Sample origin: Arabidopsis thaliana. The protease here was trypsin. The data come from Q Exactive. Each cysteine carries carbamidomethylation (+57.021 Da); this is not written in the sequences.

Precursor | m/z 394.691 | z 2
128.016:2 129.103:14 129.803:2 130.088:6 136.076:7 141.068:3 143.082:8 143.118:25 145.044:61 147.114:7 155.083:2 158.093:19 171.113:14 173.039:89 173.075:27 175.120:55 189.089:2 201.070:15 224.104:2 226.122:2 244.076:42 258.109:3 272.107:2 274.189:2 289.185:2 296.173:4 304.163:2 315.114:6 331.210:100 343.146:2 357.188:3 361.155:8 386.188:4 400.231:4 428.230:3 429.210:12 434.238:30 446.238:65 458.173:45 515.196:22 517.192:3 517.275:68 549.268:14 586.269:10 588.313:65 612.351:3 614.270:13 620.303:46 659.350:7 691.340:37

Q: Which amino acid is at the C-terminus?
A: Residue: arginine (R).

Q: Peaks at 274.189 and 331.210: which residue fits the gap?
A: With a residue mass of 57.021, glycine (G) matches the gap of 57.021.

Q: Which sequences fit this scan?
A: M(+15.99)AAAN(-17.03)GVR
Probability correct: 0.90

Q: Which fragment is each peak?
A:
331.210 y3
175.120 y1
458.173 b5
515.196 b6
158.093 y1-NH3
201.070 b2-H2O
614.270 b7
586.269 a7
361.155 b4
428.230 y4
343.146 b4-H2O
226.122 b3-CH4SO
155.083 b2-CH4SO
272.107 b3-H2O
274.189 y2

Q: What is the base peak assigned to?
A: That's y3 at m/z 331.210, in other words the last 3 residues (GVR), charge 1+.

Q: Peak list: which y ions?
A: y1, y2, y3 and y4.

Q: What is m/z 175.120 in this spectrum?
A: The peak at m/z 175.120 comes from y1, that is, the last residue (R), charge 1+.